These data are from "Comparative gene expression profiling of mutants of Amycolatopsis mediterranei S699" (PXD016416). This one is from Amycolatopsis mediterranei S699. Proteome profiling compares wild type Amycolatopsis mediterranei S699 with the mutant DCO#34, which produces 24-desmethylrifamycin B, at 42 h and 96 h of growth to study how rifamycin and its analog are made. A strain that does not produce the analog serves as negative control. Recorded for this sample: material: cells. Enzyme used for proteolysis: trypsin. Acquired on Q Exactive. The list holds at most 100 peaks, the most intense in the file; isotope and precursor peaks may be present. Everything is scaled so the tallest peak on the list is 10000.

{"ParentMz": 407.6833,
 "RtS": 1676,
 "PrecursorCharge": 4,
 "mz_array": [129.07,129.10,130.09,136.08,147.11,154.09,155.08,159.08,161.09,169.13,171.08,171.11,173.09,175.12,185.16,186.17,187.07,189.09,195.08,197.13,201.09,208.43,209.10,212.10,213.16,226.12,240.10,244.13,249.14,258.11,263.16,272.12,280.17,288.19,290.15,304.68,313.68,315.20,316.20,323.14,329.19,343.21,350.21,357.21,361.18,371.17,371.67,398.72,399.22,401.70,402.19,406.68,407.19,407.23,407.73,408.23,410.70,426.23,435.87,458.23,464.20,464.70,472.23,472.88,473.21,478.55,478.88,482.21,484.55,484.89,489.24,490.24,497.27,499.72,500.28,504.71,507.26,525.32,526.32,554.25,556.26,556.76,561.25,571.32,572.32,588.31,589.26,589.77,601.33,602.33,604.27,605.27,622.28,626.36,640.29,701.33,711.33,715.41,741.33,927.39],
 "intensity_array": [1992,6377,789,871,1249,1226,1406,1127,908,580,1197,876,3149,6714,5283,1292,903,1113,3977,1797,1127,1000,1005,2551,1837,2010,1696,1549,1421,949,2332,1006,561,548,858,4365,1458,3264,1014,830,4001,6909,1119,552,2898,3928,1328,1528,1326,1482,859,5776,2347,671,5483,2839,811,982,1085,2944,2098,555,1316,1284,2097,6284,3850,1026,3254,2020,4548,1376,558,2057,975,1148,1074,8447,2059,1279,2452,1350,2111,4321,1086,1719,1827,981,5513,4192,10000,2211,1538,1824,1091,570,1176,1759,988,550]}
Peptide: AE[+57.0215]QMLADAHDQADR
Probability: 40%
Alternatives: [+57.0215]-AEQMLADAHDQADR, 35%; AEQM[+57.0215]LADAHDQADR, 10%
Protein match: Cell division initiation protein (RAM_09100, A0A9R0NTF3)
Protein positions: 103-116
Assigned peaks (best match):
  604.27 y5
  175.12 y1
  489.24 y4
  371.17 y6++
  361.18 y3
  556.26 y10++
  605.27 y5 isotope
  464.20 y8++
  499.72 y9++
  240.10 b2-H2O
  490.24 y4 isotope
  556.76 y10++ isotope
  371.67 y6++ isotope
  741.33 y6
  258.11 b2
  290.15 y2
  701.33 b6
  464.70 y8++ isotope
  927.39 y8